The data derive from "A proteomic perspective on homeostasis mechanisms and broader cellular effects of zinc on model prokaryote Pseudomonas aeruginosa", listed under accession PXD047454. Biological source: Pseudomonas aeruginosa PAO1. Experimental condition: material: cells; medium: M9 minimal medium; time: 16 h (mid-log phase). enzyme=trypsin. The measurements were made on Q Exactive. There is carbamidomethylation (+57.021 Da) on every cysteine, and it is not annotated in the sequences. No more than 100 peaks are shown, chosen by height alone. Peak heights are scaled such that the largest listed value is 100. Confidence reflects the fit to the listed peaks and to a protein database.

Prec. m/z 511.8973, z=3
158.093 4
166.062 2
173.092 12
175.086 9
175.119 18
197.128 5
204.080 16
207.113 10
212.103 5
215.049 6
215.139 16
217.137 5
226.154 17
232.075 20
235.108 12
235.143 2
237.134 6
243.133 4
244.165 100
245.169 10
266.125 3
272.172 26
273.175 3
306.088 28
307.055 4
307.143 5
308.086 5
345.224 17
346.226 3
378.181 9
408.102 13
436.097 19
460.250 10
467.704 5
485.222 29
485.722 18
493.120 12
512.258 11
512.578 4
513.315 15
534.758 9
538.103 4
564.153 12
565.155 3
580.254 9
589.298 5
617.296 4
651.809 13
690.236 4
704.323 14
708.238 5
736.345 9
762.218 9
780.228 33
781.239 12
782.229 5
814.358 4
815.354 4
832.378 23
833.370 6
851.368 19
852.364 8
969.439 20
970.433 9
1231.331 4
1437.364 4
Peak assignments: 175.119 y1 +R, 345.224 y3 +AV, 460.250 y4 +D, 589.298 y5 +E, 704.323 y6 +D, 832.378 y7 +Q, 969.439 y8 +H, 485.222 y8++, 534.758 y9++ +V, 651.809 y11++ +AY, 232.075 b2 +AC, 158.093 y1-NH3, 815.354 y7-NH3, 204.080 a2, 346.226 y3 isotope, 485.722 y8++ isotope
First choice: ACAYVHQDEDAVR, probability 0.99
Molecular formula: C63H96N20O23S
Precursor mass error: +1.5 ppm
Backbone bonds with an ion: 9 of 12
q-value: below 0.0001
Protein: Glutamyl-tRNA reductase (hemA, P42807)
Position in protein: 84-96
Protein's organism: Pseudomonas aeruginosa
Measured neutral mass: 1532.670 Da
Residues whose order the peaks leave open: A1-C2, A3-Y4, A11-V12